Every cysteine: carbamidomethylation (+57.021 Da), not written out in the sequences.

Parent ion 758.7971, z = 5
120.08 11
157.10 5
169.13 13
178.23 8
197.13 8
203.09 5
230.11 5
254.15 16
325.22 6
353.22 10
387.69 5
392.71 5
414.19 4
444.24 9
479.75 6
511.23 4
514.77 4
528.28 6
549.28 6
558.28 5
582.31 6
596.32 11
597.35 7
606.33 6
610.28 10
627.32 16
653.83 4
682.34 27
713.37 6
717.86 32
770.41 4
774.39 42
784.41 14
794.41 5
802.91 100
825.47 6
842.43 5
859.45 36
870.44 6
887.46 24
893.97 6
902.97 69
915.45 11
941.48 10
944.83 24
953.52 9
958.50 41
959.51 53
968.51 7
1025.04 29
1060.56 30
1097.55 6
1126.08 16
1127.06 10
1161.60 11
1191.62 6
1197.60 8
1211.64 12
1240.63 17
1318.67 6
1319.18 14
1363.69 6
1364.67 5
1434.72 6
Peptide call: VGAADNVFLAPVGVSAAMAMLSLGLAGDTHQEVHTALR, probability 0.99
Molecular formula: C165H269N47O51S2 | Precursor mass error: +3.9 ppm | Intensity explained: 84% | Bond coverage: 24 of 37 | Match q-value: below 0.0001 | Observed mass: 3788.949 Da
Assignments:
120.08 11 immonium F
157.10 5 b2
169.13 13 internal-PV-28
178.23 8 ?
197.13 8 internal-PV
203.09 5 internal-AM
230.11 5 internal-SAA
254.15 16 internal-PVG
325.22 6 ?
353.22 10 internal-PVGV
387.69 5 ?
392.71 5 ?
414.19 4 b5
444.24 9 ?
479.75 6 ?
511.23 4 ?
514.77 4 ?
528.28 6 ?
549.28 6 ?
558.28 5 ?
582.31 6 ?
596.32 11 y10^2
597.35 7 y5
606.33 6 ?
610.28 10 b7-17
627.32 16 b7
653.83 4 y11^2
682.34 27 y12^2
713.37 6 ?
717.86 32 y13^2
770.41 4 ?
774.39 42 b8
784.41 14 ?
794.41 5 ?
802.91 100 y15^2
825.47 6 y7
842.43 5 ?
859.45 36 y16^2
870.44 6 b9-17
887.46 24 b9
893.97 6 y17-18^2
902.97 69 y17^2
915.45 11 ?
941.48 10 b10-17
944.83 24 y28^3
953.52 9 y8
958.50 41 b10
959.51 53 y18^2
968.51 7 y29^3
1025.04 29 y19^2
1060.56 30 y20^2
1097.55 6 ?
1126.08 16 y21^2
1127.06 10 ?
1161.60 11 y22^2
1191.62 6 y10
1197.60 8 ?
1211.64 12 b13
1240.63 17 y24^2
1318.67 6 y26^2
1319.18 14 y26^2 isotope
1363.69 6 y12
1364.67 5 ?
1434.72 6 y13

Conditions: Proteolytic enzyme: trypsin. The peptide ions were fragmented by HCD; the mass spectrometer was Orbitrap Fusion Lumos.